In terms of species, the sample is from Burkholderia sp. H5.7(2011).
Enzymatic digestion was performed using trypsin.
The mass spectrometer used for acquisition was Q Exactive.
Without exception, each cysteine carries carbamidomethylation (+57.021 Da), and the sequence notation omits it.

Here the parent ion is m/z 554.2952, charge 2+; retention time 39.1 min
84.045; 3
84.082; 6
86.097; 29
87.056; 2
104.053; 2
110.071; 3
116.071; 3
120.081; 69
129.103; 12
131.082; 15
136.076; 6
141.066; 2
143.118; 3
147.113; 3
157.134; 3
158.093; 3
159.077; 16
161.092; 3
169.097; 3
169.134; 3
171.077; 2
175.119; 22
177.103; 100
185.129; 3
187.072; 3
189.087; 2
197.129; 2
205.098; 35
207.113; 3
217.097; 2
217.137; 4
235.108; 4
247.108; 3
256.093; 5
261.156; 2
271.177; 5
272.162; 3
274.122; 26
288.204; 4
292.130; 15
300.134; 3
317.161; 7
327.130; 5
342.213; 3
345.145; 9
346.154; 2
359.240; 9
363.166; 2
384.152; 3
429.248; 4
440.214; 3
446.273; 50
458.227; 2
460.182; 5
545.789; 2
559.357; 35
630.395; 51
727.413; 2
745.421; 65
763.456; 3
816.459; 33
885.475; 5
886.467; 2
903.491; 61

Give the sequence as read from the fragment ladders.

The neutral mass of the precursor (m/z 554.2952, 2+) is 1106.576 Da.

y ladder from the C-terminus, baseline water + proton = 19.018:
y1 175.119: +156.101 = R
y2 288.204: +113.085 = L/I
y3 359.240: +71.036 = A
y4 446.273: +87.033 = S
y5 559.357: +113.084 = L/I
y6 630.395: +71.038 = A
y7 745.421: +115.026 = D
y8 816.459: +71.038 = A
y9 903.491: +87.032 = S
Last y -> MH+ (whole peptide): 204.09 = perhaps F + G (order unknown)

b ladder as read from the N-terminus, with a proton (1.007) as the base:
b2 205.098: +204.091 = perhaps F + G (order unknown)
b3 292.130: +87.032 = S
b4 363.166: +71.036 = A

Partial sequence: [gap 204.091]SADALSALR. Mass does not tell L from I, so L stands for either.

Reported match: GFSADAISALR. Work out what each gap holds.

204.091 = GF (calculated 204.090)
Calculated mass 1106.572 Da; observed 1106.576 Da.

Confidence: almost certain
Fragment matches:
86.097 → imm. L/I
120.081 → imm. F
131.082 → int(SA-CO)
141.066 → int(SA-H2O)
157.134 → int(AI-CO)
158.093 → y1-NH3
159.077 → int(SA)
175.119 → y1
177.103 → a2
185.129 → int(AI)
187.072 → int(AD)
205.098 → b2
207.113 → int(FS-CO)
217.097 → int(FS-H2O)
235.108 → int(FS)
271.177 → y2-NH3
272.162 → int(AIS)
274.122 → b3-H2O
288.204 → y2
292.130 → b3
342.213 → y3-NH3
359.240 → y3
363.166 → b4
429.248 → y4-NH3
446.273 → y4
460.182 → b5-H2O
559.357 → y5
630.395 → y6
727.413 → y7-H2O
745.421 → y7
816.459 → y8
885.475 → y9-H2O
886.467 → y9-NH3
903.491 → y9